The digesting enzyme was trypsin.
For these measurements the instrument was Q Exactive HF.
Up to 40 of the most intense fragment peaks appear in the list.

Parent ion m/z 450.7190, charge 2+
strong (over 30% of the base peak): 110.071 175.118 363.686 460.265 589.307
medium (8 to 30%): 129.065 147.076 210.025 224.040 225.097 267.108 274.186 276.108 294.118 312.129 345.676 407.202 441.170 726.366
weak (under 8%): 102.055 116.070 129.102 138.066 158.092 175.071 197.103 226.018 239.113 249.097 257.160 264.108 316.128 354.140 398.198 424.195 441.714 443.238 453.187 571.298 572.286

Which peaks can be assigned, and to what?
589.307 y4, 363.686 y5++, 110.071 imm H, 460.265 y3, 175.118 y1, 726.366 y5, 407.202 y6++, 225.097 internal-SH, 147.076 a2, 267.108 internal-HE, 312.129 b3, 274.186 y2, 294.118 b3-H2O, 441.170 b4, 102.055 imm E, 571.298 y4-H2O, 158.092 y1-NH3, 398.198 y6-H2O++, 175.071 b2, 239.113 internal-HE-CO, 257.160 y2-NH3, 249.097 internal-HE-H2O, 441.714 precursor-H2O++, 572.286 y4-NH3, 453.187 internal-HEW, 316.128 internal-EW, 197.103 internal-SH-CO, 443.238 y3-NH3, 354.140 internal-SHE

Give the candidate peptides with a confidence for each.
SSHEWVR (confidence 99%)

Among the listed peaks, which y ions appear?
y1, y2, y3, y4, y5 and y6.

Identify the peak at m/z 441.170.
At m/z 441.170 the ion is b4, which denotes the first 4 residues (SSHE), charge 1+.

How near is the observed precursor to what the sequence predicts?
Taking 450.7198 as the calculated m/z, the error equals -1.7 ppm.